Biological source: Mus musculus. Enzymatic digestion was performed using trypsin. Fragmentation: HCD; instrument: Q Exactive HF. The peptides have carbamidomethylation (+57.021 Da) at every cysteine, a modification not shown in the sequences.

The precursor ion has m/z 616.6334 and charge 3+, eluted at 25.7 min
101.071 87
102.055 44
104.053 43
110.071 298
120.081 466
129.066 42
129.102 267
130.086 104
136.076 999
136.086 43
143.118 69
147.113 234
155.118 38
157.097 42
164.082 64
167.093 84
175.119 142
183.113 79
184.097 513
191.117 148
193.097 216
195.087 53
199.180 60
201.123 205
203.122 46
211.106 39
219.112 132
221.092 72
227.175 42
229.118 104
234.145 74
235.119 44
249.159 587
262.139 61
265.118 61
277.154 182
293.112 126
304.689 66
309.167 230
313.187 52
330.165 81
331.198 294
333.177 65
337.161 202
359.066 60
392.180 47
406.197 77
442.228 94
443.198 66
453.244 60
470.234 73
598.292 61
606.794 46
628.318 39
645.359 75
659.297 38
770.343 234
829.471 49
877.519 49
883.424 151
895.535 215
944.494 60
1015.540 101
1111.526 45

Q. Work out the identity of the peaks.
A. y(1) at 147.113, y(2) at 262.139, y(3) at 333.177, y(3)++ at 167.093, y(4) at 470.234, y(5) at 598.292, y(7) at 770.343, y(8) at 883.424, y(9) at 1111.526, y(10)++ at 606.794, b(2) at 277.154, b(3) at 406.197, y(1)-H2O at 129.102, y(1)-NH3 at 130.086, a(2) at 249.159, int(QHA) at 337.161, int(YEV) at 392.180, immonium Q at 101.071, immonium E at 102.055, immonium M at 104.053, immonium H at 110.071, immonium Y at 136.076

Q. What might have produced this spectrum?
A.
  LYEVMTK[Succinyl]LGDQHADK [0.99]

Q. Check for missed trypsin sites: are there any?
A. None.

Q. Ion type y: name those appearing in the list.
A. y1, y2, y3, y4, y5, y7, y8, y9 and y10.